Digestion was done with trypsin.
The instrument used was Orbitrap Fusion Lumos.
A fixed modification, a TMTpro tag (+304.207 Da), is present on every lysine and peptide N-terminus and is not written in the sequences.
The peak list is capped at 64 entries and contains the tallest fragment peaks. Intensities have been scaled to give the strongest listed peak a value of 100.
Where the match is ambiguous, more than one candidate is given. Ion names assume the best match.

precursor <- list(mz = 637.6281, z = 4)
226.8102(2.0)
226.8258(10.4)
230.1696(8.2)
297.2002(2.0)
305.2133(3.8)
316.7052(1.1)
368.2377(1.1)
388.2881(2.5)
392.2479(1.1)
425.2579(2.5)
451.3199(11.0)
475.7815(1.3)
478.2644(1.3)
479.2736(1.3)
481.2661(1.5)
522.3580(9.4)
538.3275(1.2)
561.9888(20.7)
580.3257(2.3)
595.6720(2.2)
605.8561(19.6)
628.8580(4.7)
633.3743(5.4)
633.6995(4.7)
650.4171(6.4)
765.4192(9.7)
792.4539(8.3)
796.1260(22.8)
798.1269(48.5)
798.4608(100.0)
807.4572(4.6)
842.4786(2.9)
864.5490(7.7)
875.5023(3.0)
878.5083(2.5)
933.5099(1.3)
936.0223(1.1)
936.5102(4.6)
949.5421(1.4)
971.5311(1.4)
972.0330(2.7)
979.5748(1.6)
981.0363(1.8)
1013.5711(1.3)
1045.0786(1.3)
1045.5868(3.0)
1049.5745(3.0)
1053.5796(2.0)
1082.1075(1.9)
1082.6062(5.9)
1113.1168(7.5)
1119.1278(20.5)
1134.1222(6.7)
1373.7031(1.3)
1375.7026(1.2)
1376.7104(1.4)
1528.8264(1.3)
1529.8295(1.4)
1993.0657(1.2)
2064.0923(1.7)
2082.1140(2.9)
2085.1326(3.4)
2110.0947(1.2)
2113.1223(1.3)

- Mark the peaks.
  305.2133 = whole tag | 392.2479 = b1 | 425.2579 = b5++ | 451.3199 = y1 | 479.2736 = b2 | 481.2661 = b6-NH3++ | 522.3580 = y2 | 561.9888 = b10+++ | 580.3257 = b3 | 595.6720 = b11+++ | 633.3743 = b12+++ | 650.4171 = y3 | 842.4786 = b10++ | 864.5490 = y5 | 949.5421 = b12++ | 979.5748 = y6 | 1013.5711 = b13++

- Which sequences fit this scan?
  SSTLREASKDTLQAK
Certainty: high, 99%

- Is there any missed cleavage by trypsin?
  After R5 and K9; 2 in total.